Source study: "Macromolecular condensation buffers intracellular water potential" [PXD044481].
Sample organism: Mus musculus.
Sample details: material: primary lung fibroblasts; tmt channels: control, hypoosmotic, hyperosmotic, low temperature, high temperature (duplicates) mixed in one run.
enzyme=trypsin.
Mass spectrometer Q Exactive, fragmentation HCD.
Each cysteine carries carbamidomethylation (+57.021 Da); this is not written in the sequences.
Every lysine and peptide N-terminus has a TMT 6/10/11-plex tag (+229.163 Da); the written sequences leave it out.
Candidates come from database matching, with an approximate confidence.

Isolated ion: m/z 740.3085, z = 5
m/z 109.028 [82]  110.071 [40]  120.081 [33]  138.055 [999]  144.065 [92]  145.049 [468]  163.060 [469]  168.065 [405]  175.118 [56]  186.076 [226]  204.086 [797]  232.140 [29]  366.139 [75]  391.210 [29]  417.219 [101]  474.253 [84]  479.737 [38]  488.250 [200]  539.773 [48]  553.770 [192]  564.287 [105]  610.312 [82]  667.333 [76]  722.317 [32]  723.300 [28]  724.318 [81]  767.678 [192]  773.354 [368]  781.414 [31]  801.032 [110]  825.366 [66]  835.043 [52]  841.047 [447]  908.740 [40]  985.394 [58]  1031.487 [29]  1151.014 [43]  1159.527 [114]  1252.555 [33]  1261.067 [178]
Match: RHEEGHMLN(+1378.48)CTCFGQGR with an M+1 precursor
Posterior probability: 0.90
Lower-ranked matches: none close
Elemental formula: C143[13C]4H235N34[15N]O69S3; Intensity explained: 75%; Cleavages seen: 11 of 16; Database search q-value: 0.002
What each peak is: y1 (175.118); y2 (232.140); y4 (417.219); y5 (564.287); y6 (724.318); y7 (825.366); y8 (985.394); b4 (781.414); b4(2+) (391.210); b6(2+) (488.250); b7(2+) (553.770); b8(2+) (610.312); b9(2+) (667.333); b6-NH3(2+) (479.737); HexNAc fragment oxonium (138.055); HexNAc fragment oxonium (144.065); HexNAc-2H2O oxonium (168.065); HexNAc-H2O oxonium (186.076); HexNAc oxonium (204.086); HexHexNAc oxonium (366.139); Y3(4+) (722.317); Y0(3+) (773.354); Y1(3+) (841.047); Y2(3+) (908.740); Y0(2+) (1159.527); Y1(2+) (1261.067); immonium H (110.071); immonium F (120.081)